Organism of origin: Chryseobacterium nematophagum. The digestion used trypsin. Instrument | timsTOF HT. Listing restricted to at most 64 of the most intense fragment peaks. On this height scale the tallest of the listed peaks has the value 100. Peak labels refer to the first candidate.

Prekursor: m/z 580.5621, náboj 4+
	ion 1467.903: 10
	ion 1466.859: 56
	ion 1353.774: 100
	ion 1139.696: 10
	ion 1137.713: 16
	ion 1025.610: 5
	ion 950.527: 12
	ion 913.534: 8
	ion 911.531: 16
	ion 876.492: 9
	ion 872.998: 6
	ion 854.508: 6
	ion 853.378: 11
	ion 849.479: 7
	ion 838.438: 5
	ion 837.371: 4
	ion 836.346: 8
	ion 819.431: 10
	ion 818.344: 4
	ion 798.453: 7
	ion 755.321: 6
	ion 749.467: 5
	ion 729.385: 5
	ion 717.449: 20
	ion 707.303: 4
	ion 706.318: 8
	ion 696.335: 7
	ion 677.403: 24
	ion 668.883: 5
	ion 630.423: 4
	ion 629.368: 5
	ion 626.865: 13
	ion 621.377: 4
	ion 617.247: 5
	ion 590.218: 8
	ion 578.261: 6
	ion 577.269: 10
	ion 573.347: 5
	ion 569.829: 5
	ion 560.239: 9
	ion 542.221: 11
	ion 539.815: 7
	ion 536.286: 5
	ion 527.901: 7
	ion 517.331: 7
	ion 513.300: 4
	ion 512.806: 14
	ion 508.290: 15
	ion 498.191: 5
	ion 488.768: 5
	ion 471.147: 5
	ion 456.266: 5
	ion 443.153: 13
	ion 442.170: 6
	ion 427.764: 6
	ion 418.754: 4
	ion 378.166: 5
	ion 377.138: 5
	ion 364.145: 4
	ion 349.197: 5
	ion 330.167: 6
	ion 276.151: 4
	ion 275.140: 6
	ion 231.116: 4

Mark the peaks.
y2 276.151
int. ITD 330.167
int. TFE 378.166
y7-H2O++ 418.754
y7++ 427.764
y8++ 456.266
y9++ 512.806
y4 517.331
b5-NH3 560.239
b5 577.269
y11++ 626.865
y5 630.423
y12-NH3++ 668.883
y12++ 677.403
b6-H2O 706.318
b6-NH3 707.303
y6 717.449
y14++ 798.453
b7-NH3 836.346
b7 853.378
y7 854.508
y8 911.531
y10 1137.713
y12 1353.774
y13 1466.859

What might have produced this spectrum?
VNDFTFEITDLLGHSLIKEK (very high)

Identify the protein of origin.
T9SS C-terminal target domain-containing protein (D1632_10965, A0A3M7LF37), residues 340 to 359; number of other genes with the same peptide: 1.